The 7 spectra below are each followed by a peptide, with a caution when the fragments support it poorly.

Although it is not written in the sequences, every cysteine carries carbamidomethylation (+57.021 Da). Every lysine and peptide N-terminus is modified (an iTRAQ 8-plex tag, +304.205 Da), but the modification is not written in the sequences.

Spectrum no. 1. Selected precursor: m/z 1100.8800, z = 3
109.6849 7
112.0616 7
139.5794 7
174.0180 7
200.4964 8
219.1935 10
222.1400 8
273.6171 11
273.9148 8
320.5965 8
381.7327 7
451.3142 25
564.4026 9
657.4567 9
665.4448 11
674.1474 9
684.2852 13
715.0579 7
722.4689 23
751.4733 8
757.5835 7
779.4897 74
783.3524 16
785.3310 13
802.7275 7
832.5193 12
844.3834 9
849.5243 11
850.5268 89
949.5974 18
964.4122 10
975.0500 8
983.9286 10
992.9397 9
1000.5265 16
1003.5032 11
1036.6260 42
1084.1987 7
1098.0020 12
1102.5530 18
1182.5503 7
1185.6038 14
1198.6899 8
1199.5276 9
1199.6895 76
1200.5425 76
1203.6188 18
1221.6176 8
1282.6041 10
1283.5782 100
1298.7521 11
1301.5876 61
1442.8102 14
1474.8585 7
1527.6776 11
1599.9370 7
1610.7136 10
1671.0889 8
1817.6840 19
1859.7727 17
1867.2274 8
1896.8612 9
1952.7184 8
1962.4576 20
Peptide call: T[Phospho]ATADEGAVTPETETGSVYSVAGGTIK 50%; else TAT[Phospho]ADEGAVTPETETGSVYSVAGGTIK 50%
Positional isomers that this scan does not fully resolve.
Peak labels for the leading candidate:
109.6849 7 ?
112.0616 7 ?
139.5794 7 ?
174.0180 7 ?
200.4964 8 ?
219.1935 10 ?
222.1400 8 ?
273.6171 11 ?
273.9148 8 ?
320.5965 8 ?
381.7327 7 y5-NH3^2
451.3142 25 y1
564.4026 9 y2
657.4567 9 ?
665.4448 11 y3
674.1474 9 ?
684.2852 13 ?
715.0579 7 ?
722.4689 23 y4
751.4733 8 ?
757.5835 7 ?
779.4897 74 y5
783.3524 16 ?
785.3310 13 ?
802.7275 7 ?
832.5193 12 y6-H2O
844.3834 9 ?
849.5243 11 ?
850.5268 89 y6
949.5974 18 y7
964.4122 10 ?
975.0500 8 ?
983.9286 10 ?
992.9397 9 ?
1000.5265 16 y17^2
1003.5032 11 b8-H3PO4
1036.6260 42 y8
1084.1987 7 ?
1098.0020 12 ?
1102.5530 18 b9-H3PO4
1182.5503 7 ?
1185.6038 14 ?
1198.6899 8 ?
1199.5276 9 ?
1199.6895 76 y9
1200.5425 76 b9
1203.6188 18 b10-H3PO4
1221.6176 8 ?
1282.6041 10 ?
1283.5782 100 b10-H2O
1298.7521 11 y10
1301.5876 61 b10
1442.8102 14 y12
1474.8585 7 ?
1527.6776 11 b12
1599.9370 7 ?
1610.7136 10 b13-H2O
1671.0889 8 ?
1817.6840 19 ?
1859.7727 17 ?
1867.2274 8 ?
1896.8612 9 ?
1952.7184 8 ?
1962.4576 20 ?

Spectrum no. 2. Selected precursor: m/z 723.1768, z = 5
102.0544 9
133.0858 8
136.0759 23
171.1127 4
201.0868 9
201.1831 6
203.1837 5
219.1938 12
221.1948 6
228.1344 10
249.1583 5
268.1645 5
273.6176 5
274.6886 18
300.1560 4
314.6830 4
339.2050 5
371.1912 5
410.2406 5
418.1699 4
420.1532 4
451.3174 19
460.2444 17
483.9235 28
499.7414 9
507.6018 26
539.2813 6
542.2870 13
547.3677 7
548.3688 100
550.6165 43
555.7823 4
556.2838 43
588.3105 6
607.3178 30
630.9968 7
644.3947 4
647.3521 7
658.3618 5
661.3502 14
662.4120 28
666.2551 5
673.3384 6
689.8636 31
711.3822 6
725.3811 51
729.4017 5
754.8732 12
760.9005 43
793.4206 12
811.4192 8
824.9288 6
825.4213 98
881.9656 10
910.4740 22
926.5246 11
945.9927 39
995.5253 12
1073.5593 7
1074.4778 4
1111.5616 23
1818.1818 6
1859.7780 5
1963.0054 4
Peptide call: AHSGHM[Oxidation]GLPLGAAEIGAVLYGSQM[Oxidation]TYNPK picked at isotope +1 98%
Modifications: oxidation on M6 and oxidation on M24; Monoisotopic mass: 3609.8533 Da; Matched intensity: 86%; Bond coverage: 18 of 28
Peak labels:
102.0544 9 E immonium
133.0858 8 ?
136.0759 23 Y immonium
171.1127 4 internal GL
201.0868 9 internal AE
201.1831 6 ?
203.1837 5 ?
219.1938 12 ?
221.1948 6 ?
228.1344 10 internal GAV
249.1583 5 ?
268.1645 5 internal GLP
273.6176 5 ?
274.6886 18 y2^2
300.1560 4 internal EIG
314.6830 4 ?
339.2050 5 internal PLGA
371.1912 5 b8^3
410.2406 5 internal PLGAA
418.1699 4 ?
420.1532 4 internal GSQM[Oxidation]
451.3174 19 y1
460.2444 17 b11^3
483.9235 28 b12^3
499.7414 9 b7^2
507.6018 26 b13^3
539.2813 6 internal PLGAAE
542.2870 13 ?
547.3677 7 ?
548.3688 100 y2
550.6165 43 b14^3
555.7823 4 ?
556.2838 43 b8^2
588.3105 6 b15^3
607.3178 30 b16^3
630.9968 7 b17^3
644.3947 4 y3-H2O
647.3521 7 ?
658.3618 5 ?
661.3502 14 b10^2
662.4120 28 y3
666.2551 5 ?
673.3384 6 y9^2
689.8636 31 b11^2
711.3822 6 ?
725.3811 51 b12^2
729.4017 5 ?
754.8732 12 y10^2
760.9005 43 b13^2
793.4206 12 ?
811.4192 8 y11^2
824.9288 6 ?
825.4213 98 b14^2
881.9656 10 b15^2
910.4740 22 b16^2
926.5246 11 y5
945.9927 39 b17^2
995.5253 12 b18^2
1073.5593 7 y6
1074.4778 4 ?
1111.5616 23 b8
1818.1818 6 ?
1859.7780 5 ?
1963.0054 4 ?

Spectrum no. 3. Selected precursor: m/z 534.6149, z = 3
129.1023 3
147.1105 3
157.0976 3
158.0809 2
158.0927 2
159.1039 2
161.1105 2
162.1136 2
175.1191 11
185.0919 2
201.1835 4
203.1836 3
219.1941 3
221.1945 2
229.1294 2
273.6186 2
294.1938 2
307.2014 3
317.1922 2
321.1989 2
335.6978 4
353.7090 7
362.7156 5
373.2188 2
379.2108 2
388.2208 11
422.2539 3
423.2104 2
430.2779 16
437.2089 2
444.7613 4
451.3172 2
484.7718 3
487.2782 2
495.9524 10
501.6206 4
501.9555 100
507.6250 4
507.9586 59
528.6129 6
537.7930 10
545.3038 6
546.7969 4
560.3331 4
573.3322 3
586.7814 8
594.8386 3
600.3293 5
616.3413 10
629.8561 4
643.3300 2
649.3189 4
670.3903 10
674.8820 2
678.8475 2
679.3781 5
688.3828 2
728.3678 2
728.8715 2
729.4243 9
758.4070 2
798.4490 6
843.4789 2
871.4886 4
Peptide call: TSGRS[Phospho]LADLAAR 90%
Modifications: phosphorylation on S5; Monoisotopic mass: 1600.8241 Da; Matched intensity: 53%; Bond coverage: 8 of 11
Peak labels:
129.1023 3 ?
147.1105 3 ?
157.0976 3 ?
158.0809 2 ?
158.0927 2 y1-NH3
159.1039 2 y3^2
161.1105 2 ?
162.1136 2 ?
175.1191 11 y1
185.0919 2 ?
201.1835 4 ?
203.1836 3 ?
219.1941 3 ?
221.1945 2 ?
229.1294 2 y2-NH3
273.6186 2 ?
294.1938 2 ?
307.2014 3 ?
317.1922 2 y3
321.1989 2 ?
335.6978 4 ?
353.7090 7 b4^2
362.7156 5 ?
373.2188 2 ?
379.2108 2 ?
388.2208 11 b5-H3PO4^2
422.2539 3 ?
423.2104 2 ?
430.2779 16 y4
437.2089 2 b5^2
444.7613 4 b6-H3PO4^2
451.3172 2 ?
484.7718 3 ?
487.2782 2 ?
495.9524 10 ?
501.6206 4 ?
501.9555 100 p-H3PO4^3
507.6250 4 ?
507.9586 59 ?
528.6129 6 p-H2O^3
537.7930 10 b8-H3PO4^2
545.3038 6 y5
546.7969 4 ?
560.3331 4 ?
573.3322 3 ?
586.7814 8 b8^2
594.8386 3 ?
600.3293 5 ?
616.3413 10 y6
629.8561 4 b10-H3PO4^2
643.3300 2 b9^2
649.3189 4 ?
670.3903 10 ?
674.8820 2 ?
678.8475 2 b10^2
679.3781 5 ?
688.3828 2 ?
728.3678 2 ?
728.8715 2 ?
729.4243 9 y7
758.4070 2 ?
798.4490 6 y8-H3PO4
843.4789 2 ?
871.4886 4 ?

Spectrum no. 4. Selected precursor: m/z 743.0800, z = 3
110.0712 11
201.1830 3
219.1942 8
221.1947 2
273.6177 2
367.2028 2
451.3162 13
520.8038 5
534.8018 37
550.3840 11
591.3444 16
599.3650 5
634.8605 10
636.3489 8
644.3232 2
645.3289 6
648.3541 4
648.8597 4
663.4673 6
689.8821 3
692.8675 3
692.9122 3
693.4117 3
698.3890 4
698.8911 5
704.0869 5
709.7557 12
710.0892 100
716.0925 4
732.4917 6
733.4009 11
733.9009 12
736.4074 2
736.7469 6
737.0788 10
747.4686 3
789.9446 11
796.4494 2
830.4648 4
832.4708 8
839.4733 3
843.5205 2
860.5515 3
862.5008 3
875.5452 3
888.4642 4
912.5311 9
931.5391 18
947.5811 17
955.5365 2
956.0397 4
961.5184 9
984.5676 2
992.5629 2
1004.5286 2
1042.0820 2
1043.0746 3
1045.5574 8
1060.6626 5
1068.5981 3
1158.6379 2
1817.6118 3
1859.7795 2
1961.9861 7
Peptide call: TTEPVVHISQS[Phospho]IVK picked at isotope +1 99%
Modifications: phosphorylation on S11; Monoisotopic mass: 2225.2282 Da; Matched intensity: 72%; Bond coverage: 11 of 13
Peak labels:
110.0712 11 H immonium
201.1830 3 ?
219.1942 8 ?
221.1947 2 ?
273.6177 2 ?
367.2028 2 ?
451.3162 13 y1
520.8038 5 ?
534.8018 37 b7^2
550.3840 11 y2
591.3444 16 b8^2
599.3650 5 y8-H3PO4^2
634.8605 10 b9^2
636.3489 8 b3
644.3232 2 ?
645.3289 6 ?
648.3541 4 y8^2
648.8597 4 y8^2 M+1
663.4673 6 y3
689.8821 3 b10-H2O^2
692.8675 3 ?
692.9122 3 ?
693.4117 3 ?
698.3890 4 ?
698.8911 5 b10^2
704.0869 5 ?
709.7557 12 ?
710.0892 100 p-H3PO4^3
716.0925 4 ?
732.4917 6 y4-H3PO4
733.4009 11 b4
733.9009 12 ?
736.4074 2 ?
736.7469 6 p-H2O^3
737.0788 10 p-NH3^3
747.4686 3 ?
789.9446 11 b12-H3PO4^2
796.4494 2 ?
830.4648 4 y4
832.4708 8 b5
839.4733 3 b13-H3PO4^2
843.5205 2 ?
860.5515 3 y5-H3PO4
862.5008 3 ?
875.5452 3 ?
888.4642 4 b13^2
912.5311 9 ?
931.5391 18 b6
947.5811 17 y6-H3PO4
955.5365 2 ?
956.0397 4 ?
961.5184 9 ?
984.5676 2 ?
992.5629 2 ?
1004.5286 2 ?
1042.0820 2 ?
1043.0746 3 ?
1045.5574 8 y6
1060.6626 5 y7-H3PO4
1068.5981 3 b7
1158.6379 2 y7
1817.6118 3 ?
1859.7795 2 ?
1961.9861 7 ?

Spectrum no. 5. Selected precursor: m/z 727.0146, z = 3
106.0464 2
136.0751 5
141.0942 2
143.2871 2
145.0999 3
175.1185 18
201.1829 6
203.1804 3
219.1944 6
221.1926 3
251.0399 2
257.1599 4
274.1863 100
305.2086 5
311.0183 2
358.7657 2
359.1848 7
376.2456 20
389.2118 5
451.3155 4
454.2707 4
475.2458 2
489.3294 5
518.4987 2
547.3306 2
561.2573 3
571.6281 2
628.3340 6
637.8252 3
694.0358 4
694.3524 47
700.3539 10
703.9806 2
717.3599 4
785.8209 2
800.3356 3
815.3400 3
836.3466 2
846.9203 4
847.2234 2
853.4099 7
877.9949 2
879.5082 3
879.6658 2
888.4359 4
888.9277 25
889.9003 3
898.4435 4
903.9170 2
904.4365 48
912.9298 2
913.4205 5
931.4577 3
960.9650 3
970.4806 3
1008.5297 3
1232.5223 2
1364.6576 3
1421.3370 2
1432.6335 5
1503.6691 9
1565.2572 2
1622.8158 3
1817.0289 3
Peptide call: ALS[Phospho]YSAEQIDRGDDVR 65%; else ALSYS[Phospho]AEQIDRGDDVR 35%
Positional isomers that this scan does not fully resolve.
Peak labels for the leading candidate:
106.0464 2 ?
136.0751 5 Y immonium
141.0942 2 ?
143.2871 2 ?
145.0999 3 ?
175.1185 18 y1
201.1829 6 ?
203.1804 3 ?
219.1944 6 ?
221.1926 3 ?
251.0399 2 ?
257.1599 4 y2-NH3
274.1863 100 y2
305.2086 5 tag ion
311.0183 2 ?
358.7657 2 ?
359.1848 7 y6^2
376.2456 20 b1
389.2118 5 y3
451.3155 4 ?
454.2707 4 ?
475.2458 2 ?
489.3294 5 b2
518.4987 2 ?
547.3306 2 ?
561.2573 3 y5
571.6281 2 ?
628.3340 6 a3
637.8252 3 ?
694.0358 4 ?
694.3524 47 p-H3PO4^3
700.3539 10 ?
703.9806 2 ?
717.3599 4 y6
785.8209 2 ?
800.3356 3 ?
815.3400 3 ?
836.3466 2 ?
846.9203 4 b13-H3PO4^2
847.2234 2 ?
853.4099 7 y15-H3PO4^2
877.9949 2 ?
879.5082 3 ?
879.6658 2 ?
888.4359 4 ?
888.9277 25 ?
889.9003 3 ?
898.4435 4 ?
903.9170 2 ?
904.4365 48 b14-H3PO4^2
912.9298 2 ?
913.4205 5 ?
931.4577 3 ?
960.9650 3 ?
970.4806 3 ?
1008.5297 3 b7-H3PO4
1232.5223 2 ?
1364.6576 3 ?
1421.3370 2 ?
1432.6335 5 ?
1503.6691 9 ?
1565.2572 2 ?
1622.8158 3 ?
1817.0289 3 ?

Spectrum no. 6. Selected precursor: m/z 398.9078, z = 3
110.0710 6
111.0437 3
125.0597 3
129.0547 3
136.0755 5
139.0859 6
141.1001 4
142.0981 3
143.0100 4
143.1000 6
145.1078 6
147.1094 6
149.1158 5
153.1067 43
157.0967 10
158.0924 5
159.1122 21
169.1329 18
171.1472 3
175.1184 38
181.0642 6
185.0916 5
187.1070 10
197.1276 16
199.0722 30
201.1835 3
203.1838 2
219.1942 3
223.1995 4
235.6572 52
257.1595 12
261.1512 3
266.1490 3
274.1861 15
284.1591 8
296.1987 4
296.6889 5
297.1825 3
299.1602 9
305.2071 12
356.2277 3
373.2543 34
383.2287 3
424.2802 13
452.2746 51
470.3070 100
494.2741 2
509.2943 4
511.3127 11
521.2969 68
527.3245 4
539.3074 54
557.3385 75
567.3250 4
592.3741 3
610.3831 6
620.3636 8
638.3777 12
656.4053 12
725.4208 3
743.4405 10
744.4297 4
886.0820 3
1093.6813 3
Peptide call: VYTGPVVR 99%
Modifications: only the fixed ones; Monoisotopic mass: 1193.7075 Da; Matched intensity: 32%; Bond coverage: 5 of 7
Peak labels:
110.0710 6 ?
111.0437 3 ?
125.0597 3 ?
129.0547 3 ?
136.0755 5 Y immonium
139.0859 6 ?
141.1001 4 ?
142.0981 3 ?
143.0100 4 ?
143.1000 6 ?
145.1078 6 ?
147.1094 6 ?
149.1158 5 ?
153.1067 43 ?
157.0967 10 ?
158.0924 5 y1-NH3
159.1122 21 ?
169.1329 18 ?
171.1472 3 ?
175.1184 38 y1
181.0642 6 ?
185.0916 5 ?
187.1070 10 ?
197.1276 16 ?
199.0722 30 ?
201.1835 3 ?
203.1838 2 ?
219.1942 3 ?
223.1995 4 ?
235.6572 52 y4^2
257.1595 12 y2-NH3
261.1512 3 ?
266.1490 3 ?
274.1861 15 y2
284.1591 8 ?
296.1987 4 internal PVV
296.6889 5 ?
297.1825 3 ?
299.1602 9 ?
305.2071 12 tag ion
356.2277 3 y3-NH3
373.2543 34 y3
383.2287 3 ?
424.2802 13 ?
452.2746 51 ?
470.3070 100 y4
494.2741 2 ?
509.2943 4 ?
511.3127 11 ?
521.2969 68 ?
527.3245 4 y5
539.3074 54 ?
557.3385 75 ?
567.3250 4 ?
592.3741 3 ?
610.3831 6 ?
620.3636 8 ?
638.3777 12 ?
656.4053 12 ?
725.4208 3 ?
743.4405 10 ?
744.4297 4 ?
886.0820 3 ?
1093.6813 3 ?

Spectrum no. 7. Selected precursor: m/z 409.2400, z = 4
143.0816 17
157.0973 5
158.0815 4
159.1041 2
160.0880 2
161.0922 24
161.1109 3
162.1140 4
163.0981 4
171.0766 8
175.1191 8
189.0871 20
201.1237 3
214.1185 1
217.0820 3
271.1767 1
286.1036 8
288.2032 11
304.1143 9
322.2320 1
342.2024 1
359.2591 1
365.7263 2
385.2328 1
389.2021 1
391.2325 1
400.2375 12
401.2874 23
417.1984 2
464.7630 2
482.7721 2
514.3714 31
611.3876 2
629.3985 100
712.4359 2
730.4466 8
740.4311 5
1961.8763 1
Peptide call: KS[Phospho]TDLLIR 95%
Modifications: phosphorylation on S2; Monoisotopic mass: 1632.9425 Da; Matched intensity: 67%; Bond coverage: 6 of 7
Peak labels:
143.0816 17 ?
157.0973 5 ?
158.0815 4 ?
159.1041 2 ?
160.0880 2 ?
161.0922 24 ?
161.1109 3 ?
162.1140 4 ?
163.0981 4 ?
171.0766 8 ?
175.1191 8 y1
189.0871 20 internal TD-CO
201.1237 3 ?
214.1185 1 ?
217.0820 3 internal TD
271.1767 1 y2-NH3
286.1036 8 ?
288.2032 11 y2
304.1143 9 ?
322.2320 1 ?
342.2024 1 internal DLL
359.2591 1 ?
365.7263 2 y6^2
385.2328 1 ?
389.2021 1 ?
391.2325 1 ?
400.2375 12 y7-H3PO4^2
401.2874 23 y3
417.1984 2 ?
464.7630 2 ?
482.7721 2 ?
514.3714 31 y4
611.3876 2 y5-H2O
629.3985 100 y5
712.4359 2 y6-H2O
730.4466 8 y6
740.4311 5 ?
1961.8763 1 ?

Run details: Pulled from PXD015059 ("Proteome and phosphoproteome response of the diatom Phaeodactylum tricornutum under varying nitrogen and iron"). Sampled organism(s): Phaeodactylum tricornutum. For these measurements the instrument was LTQ Orbitrap Velos.